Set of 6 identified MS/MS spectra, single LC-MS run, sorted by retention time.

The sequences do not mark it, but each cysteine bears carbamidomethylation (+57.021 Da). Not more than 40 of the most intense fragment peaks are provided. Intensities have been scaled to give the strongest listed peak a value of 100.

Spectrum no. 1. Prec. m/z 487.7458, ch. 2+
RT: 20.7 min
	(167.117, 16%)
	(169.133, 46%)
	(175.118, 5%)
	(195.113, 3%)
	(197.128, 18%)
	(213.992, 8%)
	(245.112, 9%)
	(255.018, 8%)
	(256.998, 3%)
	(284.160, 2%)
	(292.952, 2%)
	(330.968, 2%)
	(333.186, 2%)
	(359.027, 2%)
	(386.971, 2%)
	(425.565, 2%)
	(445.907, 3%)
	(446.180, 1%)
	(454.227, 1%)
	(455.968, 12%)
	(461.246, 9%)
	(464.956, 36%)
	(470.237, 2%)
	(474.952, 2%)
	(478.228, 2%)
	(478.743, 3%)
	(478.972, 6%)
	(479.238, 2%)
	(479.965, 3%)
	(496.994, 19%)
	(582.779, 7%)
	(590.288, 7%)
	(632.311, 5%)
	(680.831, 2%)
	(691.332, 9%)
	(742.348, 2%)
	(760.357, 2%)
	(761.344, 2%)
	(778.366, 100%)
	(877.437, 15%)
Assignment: PVSTEQASR [99%]
Chemical formula: C39H67N13O16
Theoretical neutral mass: 973.4829 Da
Protein's organism: Homo sapiens
Precursor neutral mass: 973.477 Da
Fragment annotation:
	(167.117, 16%) unknown
	(169.133, 46%) a2
	(175.118, 5%) y1
	(195.113, 3%) unknown
	(197.128, 18%) b2
	(213.992, 8%) unknown
	(245.112, 9%) unknown
	(255.018, 8%) unknown
	(256.998, 3%) unknown
	(284.160, 2%) b3
	(292.952, 2%) unknown
	(330.968, 2%) unknown
	(333.186, 2%) y3
	(359.027, 2%) unknown
	(386.971, 2%) unknown
	(425.565, 2%) unknown
	(445.907, 3%) unknown
	(446.180, 1%) unknown
	(454.227, 1%) unknown
	(455.968, 12%) unknown
	(461.246, 9%) y4
	(464.956, 36%) unknown
	(470.237, 2%) unknown
	(474.952, 2%) unknown
	(478.228, 2%) unknown
	(478.743, 3%) precursor-H2O(2+)
	(478.972, 6%) unknown
	(479.238, 2%) precursor-NH3(2+)
	(479.965, 3%) unknown
	(496.994, 19%) unknown
	(582.779, 7%) unknown
	(590.288, 7%) y5
	(632.311, 5%) unknown
	(680.831, 2%) unknown
	(691.332, 9%) y6
	(742.348, 2%) unknown
	(760.357, 2%) y7-H2O
	(761.344, 2%) y7-NH3
	(778.366, 100%) y7
	(877.437, 15%) y8

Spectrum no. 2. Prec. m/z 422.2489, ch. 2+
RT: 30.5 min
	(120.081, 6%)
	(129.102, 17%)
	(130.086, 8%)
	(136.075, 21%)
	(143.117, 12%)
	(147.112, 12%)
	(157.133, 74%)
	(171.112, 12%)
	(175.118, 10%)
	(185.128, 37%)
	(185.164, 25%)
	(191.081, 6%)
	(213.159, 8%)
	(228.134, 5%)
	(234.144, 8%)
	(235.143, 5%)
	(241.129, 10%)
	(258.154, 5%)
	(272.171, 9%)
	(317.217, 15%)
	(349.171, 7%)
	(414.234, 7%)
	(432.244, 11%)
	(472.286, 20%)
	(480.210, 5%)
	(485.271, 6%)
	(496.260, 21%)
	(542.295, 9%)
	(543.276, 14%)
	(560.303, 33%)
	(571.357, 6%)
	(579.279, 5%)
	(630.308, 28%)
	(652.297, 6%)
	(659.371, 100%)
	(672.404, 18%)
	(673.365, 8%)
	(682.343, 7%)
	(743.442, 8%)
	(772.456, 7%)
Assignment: ALVQDGIK [99%]
Chemical formula: C37H66N10O12
Theoretical neutral mass: 842.4862 Da
Protein's organism: Homo sapiens
Precursor neutral mass: 842.483 Da
Fragment annotation:
	(120.081, 6%) unknown
	(129.102, 17%) y1-H2O
	(130.086, 8%) y1-NH3
	(136.075, 21%) unknown
	(143.117, 12%) int(GI-CO)
	(147.112, 12%) y1
	(157.133, 74%) a2
	(171.112, 12%) int(GI)
	(175.118, 10%) unknown
	(185.128, 37%) b2
	(185.164, 25%) int(LV-CO)
	(191.081, 6%) unknown
	(213.159, 8%) int(LV)
	(228.134, 5%) int(VQ)
	(234.144, 8%) unknown
	(235.143, 5%) unknown
	(241.129, 10%) unknown
	(258.154, 5%) unknown
	(272.171, 9%) unknown
	(317.217, 15%) y3
	(349.171, 7%) unknown
	(414.234, 7%) y4-H2O
	(432.244, 11%) y4
	(472.286, 20%) unknown
	(480.210, 5%) unknown
	(485.271, 6%) unknown
	(496.260, 21%) unknown
	(542.295, 9%) y5-H2O
	(543.276, 14%) y5-NH3
	(560.303, 33%) y5
	(571.357, 6%) unknown
	(579.279, 5%) unknown
	(630.308, 28%) unknown
	(652.297, 6%) unknown
	(659.371, 100%) y6
	(672.404, 18%) unknown
	(673.365, 8%) unknown
	(682.343, 7%) unknown
	(743.442, 8%) unknown
	(772.456, 7%) y7

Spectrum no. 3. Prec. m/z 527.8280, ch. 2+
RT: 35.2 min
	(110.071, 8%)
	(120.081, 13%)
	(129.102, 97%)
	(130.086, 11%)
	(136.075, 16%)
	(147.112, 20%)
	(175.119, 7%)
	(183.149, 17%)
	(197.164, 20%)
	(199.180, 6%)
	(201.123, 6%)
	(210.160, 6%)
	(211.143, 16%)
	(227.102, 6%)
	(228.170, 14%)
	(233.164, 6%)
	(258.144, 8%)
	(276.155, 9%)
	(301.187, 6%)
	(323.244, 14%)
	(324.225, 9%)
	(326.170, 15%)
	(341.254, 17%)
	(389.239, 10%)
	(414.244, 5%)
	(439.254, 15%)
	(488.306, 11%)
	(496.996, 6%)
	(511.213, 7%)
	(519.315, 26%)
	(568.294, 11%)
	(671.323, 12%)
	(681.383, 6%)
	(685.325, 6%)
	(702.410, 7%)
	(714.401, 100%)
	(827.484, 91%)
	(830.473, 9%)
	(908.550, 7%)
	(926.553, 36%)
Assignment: KVLPEVLEK [99%]
Chemical formula: C49H87N11O14
Theoretical neutral mass: 1053.6434 Da
Protein's organism: Homo sapiens
Precursor neutral mass: 1053.641 Da
Fragment annotation:
	(110.071, 8%) unknown
	(120.081, 13%) unknown
	(129.102, 97%) y1-H2O
	(130.086, 11%) y1-NH3
	(136.075, 16%) unknown
	(147.112, 20%) y1
	(175.119, 7%) unknown
	(183.149, 17%) unknown
	(197.164, 20%) unknown
	(199.180, 6%) unknown
	(201.123, 6%) unknown
	(210.160, 6%) b2-H2O
	(211.143, 16%) b2-NH3
	(227.102, 6%) int(PE)
	(228.170, 14%) b2
	(233.164, 6%) unknown
	(258.144, 8%) y2-H2O
	(276.155, 9%) y2
	(301.187, 6%) unknown
	(323.244, 14%) b3-H2O
	(324.225, 9%) b3-NH3
	(326.170, 15%) int(PEV)
	(341.254, 17%) b3
	(389.239, 10%) y3
	(414.244, 5%) y7(2+)
	(439.254, 15%) int(VLPE)
	(488.306, 11%) y4
	(496.996, 6%) unknown
	(511.213, 7%) unknown
	(519.315, 26%) precursor-NH3(2+)
	(568.294, 11%) int(PEVLE)
	(671.323, 12%) unknown
	(681.383, 6%) unknown
	(685.325, 6%) unknown
	(702.410, 7%) unknown
	(714.401, 100%) y6
	(827.484, 91%) y7
	(830.473, 9%) unknown
	(908.550, 7%) b8
	(926.553, 36%) y8

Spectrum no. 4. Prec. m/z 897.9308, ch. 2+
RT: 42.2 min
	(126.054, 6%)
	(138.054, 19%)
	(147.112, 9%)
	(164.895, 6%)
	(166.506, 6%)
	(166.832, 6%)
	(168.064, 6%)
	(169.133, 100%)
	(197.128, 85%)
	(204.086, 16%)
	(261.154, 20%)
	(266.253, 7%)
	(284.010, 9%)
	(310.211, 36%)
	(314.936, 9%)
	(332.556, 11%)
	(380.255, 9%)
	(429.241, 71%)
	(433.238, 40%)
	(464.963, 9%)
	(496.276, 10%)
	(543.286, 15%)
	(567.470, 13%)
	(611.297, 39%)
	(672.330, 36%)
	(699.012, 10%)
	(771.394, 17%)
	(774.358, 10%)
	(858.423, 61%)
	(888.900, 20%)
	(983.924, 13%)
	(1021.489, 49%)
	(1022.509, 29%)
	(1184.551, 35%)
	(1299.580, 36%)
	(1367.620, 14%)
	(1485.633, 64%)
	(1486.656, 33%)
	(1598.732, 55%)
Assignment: PVLGEDYYSVENPANK [99%]
Chemical formula: C80H119N19O28
Theoretical neutral mass: 1793.8472 Da
Protein's organism: Homo sapiens
Precursor neutral mass: 1793.847 Da
Fragment annotation:
	(126.054, 6%) unknown
	(138.054, 19%) unknown
	(147.112, 9%) y1
	(164.895, 6%) unknown
	(166.506, 6%) unknown
	(166.832, 6%) unknown
	(168.064, 6%) unknown
	(169.133, 100%) a2
	(197.128, 85%) b2
	(204.086, 16%) unknown
	(261.154, 20%) y2
	(266.253, 7%) unknown
	(284.010, 9%) unknown
	(310.211, 36%) b3
	(314.936, 9%) unknown
	(332.556, 11%) unknown
	(380.255, 9%) unknown
	(429.241, 71%) y4
	(433.238, 40%) unknown
	(464.963, 9%) unknown
	(496.276, 10%) b5
	(543.286, 15%) y5
	(567.470, 13%) unknown
	(611.297, 39%) b6
	(672.330, 36%) y6
	(699.012, 10%) unknown
	(771.394, 17%) y7
	(774.358, 10%) b7
	(858.423, 61%) y8
	(888.900, 20%) unknown
	(983.924, 13%) unknown
	(1021.489, 49%) y9
	(1022.509, 29%) unknown
	(1184.551, 35%) y10
	(1299.580, 36%) y11
	(1367.620, 14%) unknown
	(1485.633, 64%) y13
	(1486.656, 33%) unknown
	(1598.732, 55%) y14

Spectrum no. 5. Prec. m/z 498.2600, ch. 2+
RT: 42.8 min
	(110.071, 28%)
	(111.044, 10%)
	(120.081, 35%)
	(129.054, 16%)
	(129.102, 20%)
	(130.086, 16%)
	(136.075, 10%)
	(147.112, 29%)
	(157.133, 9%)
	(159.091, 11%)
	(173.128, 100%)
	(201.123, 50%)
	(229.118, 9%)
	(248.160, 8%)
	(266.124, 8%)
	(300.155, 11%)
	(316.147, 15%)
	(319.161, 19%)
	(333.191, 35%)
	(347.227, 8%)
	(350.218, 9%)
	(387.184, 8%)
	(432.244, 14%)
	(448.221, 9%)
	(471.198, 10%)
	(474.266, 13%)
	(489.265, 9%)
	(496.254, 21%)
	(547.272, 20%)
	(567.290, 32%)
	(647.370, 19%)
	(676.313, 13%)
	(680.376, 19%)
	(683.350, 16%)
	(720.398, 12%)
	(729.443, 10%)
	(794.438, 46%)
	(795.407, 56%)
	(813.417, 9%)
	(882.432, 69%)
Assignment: LSDIAYWK [99%]
Chemical formula: C48H70N10O13
Theoretical neutral mass: 994.5124 Da
Protein's organism: Homo sapiens
Precursor neutral mass: 994.505 Da
Fragment annotation:
	(110.071, 28%) unknown
	(111.044, 10%) unknown
	(120.081, 35%) unknown
	(129.054, 16%) unknown
	(129.102, 20%) y1-H2O
	(130.086, 16%) y1-NH3
	(136.075, 10%) Y immonium
	(147.112, 29%) y1
	(157.133, 9%) unknown
	(159.091, 11%) W immonium
	(173.128, 100%) a2
	(201.123, 50%) b2
	(229.118, 9%) int(DI)
	(248.160, 8%) unknown
	(266.124, 8%) unknown
	(300.155, 11%) int(DIA)
	(316.147, 15%) b3
	(319.161, 19%) unknown
	(333.191, 35%) y2
	(347.227, 8%) unknown
	(350.218, 9%) unknown
	(387.184, 8%) int(SDIA)
	(432.244, 14%) unknown
	(448.221, 9%) unknown
	(471.198, 10%) unknown
	(474.266, 13%) unknown
	(489.265, 9%) unknown
	(496.254, 21%) y3
	(547.272, 20%) unknown
	(567.290, 32%) y4
	(647.370, 19%) unknown
	(676.313, 13%) unknown
	(680.376, 19%) y5
	(683.350, 16%) unknown
	(720.398, 12%) unknown
	(729.443, 10%) unknown
	(794.438, 46%) unknown
	(795.407, 56%) y6
	(813.417, 9%) unknown
	(882.432, 69%) y7

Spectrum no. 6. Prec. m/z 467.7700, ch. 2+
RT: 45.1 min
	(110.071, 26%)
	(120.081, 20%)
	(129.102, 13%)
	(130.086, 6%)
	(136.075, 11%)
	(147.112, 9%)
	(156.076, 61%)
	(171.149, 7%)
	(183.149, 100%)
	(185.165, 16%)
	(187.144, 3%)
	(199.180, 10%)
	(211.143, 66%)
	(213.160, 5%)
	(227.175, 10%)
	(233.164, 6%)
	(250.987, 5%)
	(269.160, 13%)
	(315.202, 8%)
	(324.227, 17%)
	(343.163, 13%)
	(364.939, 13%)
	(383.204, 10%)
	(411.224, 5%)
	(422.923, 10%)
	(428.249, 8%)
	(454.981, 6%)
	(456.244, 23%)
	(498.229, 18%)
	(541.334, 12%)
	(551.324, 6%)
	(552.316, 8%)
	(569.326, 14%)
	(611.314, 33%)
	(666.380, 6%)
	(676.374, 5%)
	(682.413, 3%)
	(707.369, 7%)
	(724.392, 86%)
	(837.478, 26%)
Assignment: PLLLDNIH [99%]
Chemical formula: C43H71N11O12
Theoretical neutral mass: 933.5284 Da
Protein's organism: Homo sapiens
Precursor neutral mass: 933.525 Da
Fragment annotation:
	(110.071, 26%) H immonium
	(120.081, 20%) unknown
	(129.102, 13%) unknown
	(130.086, 6%) unknown
	(136.075, 11%) unknown
	(147.112, 9%) unknown
	(156.076, 61%) y1
	(171.149, 7%) unknown
	(183.149, 100%) a2
	(185.165, 16%) unknown
	(187.144, 3%) unknown
	(199.180, 10%) int(LL-CO)
	(211.143, 66%) b2
	(213.160, 5%) unknown
	(227.175, 10%) int(LL)
	(233.164, 6%) unknown
	(250.987, 5%) unknown
	(269.160, 13%) y2
	(315.202, 8%) unknown
	(324.227, 17%) b3
	(343.163, 13%) int(LDN)
	(364.939, 13%) unknown
	(383.204, 10%) y3
	(411.224, 5%) unknown
	(422.923, 10%) unknown
	(428.249, 8%) unknown
	(454.981, 6%) unknown
	(456.244, 23%) int(LLDN)
	(498.229, 18%) y4
	(541.334, 12%) unknown
	(551.324, 6%) unknown
	(552.316, 8%) unknown
	(569.326, 14%) unknown
	(611.314, 33%) y5
	(666.380, 6%) b6
	(676.374, 5%) unknown
	(682.413, 3%) unknown
	(707.369, 7%) y6-NH3
	(724.392, 86%) y6
	(837.478, 26%) y7

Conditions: The specimen is from Homo sapiens. MS/MS fragmentation: HCD.